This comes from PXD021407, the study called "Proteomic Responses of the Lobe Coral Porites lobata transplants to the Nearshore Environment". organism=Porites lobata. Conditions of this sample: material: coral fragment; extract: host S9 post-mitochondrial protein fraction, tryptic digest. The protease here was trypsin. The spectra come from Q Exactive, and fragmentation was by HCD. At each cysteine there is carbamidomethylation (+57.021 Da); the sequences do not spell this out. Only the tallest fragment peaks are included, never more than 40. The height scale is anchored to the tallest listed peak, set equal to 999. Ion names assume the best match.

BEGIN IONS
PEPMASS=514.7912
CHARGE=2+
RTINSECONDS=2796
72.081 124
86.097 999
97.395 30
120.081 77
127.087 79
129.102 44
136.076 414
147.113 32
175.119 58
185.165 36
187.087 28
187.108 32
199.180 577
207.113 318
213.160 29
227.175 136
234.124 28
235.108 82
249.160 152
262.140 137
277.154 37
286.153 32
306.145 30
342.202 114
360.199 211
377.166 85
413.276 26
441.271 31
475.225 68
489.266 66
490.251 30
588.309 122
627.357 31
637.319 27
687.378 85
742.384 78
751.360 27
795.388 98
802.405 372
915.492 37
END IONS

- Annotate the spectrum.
  y1 = 175.119, y3 = 360.199, y4 = 475.225, y5 = 588.309, y6 = 687.378, y7 = 802.405, y8 = 915.492, b2 = 227.175, b3 = 342.202, b4 = 441.271, y2-NH3 = 286.153, a2 = 199.180, a4 = 413.276, int. VI-CO = 185.165, int. VI = 213.160, Imm-V = 72.081, Imm-L/I = 86.097

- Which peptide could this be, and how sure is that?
  IIDVIDGQR
ID confidence: firm

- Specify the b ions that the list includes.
  b2, b3 and b4.

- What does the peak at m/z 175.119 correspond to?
  For m/z 175.119, the assignment is y1: the last residue (R), charge 1+.

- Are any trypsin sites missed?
  Count: 0.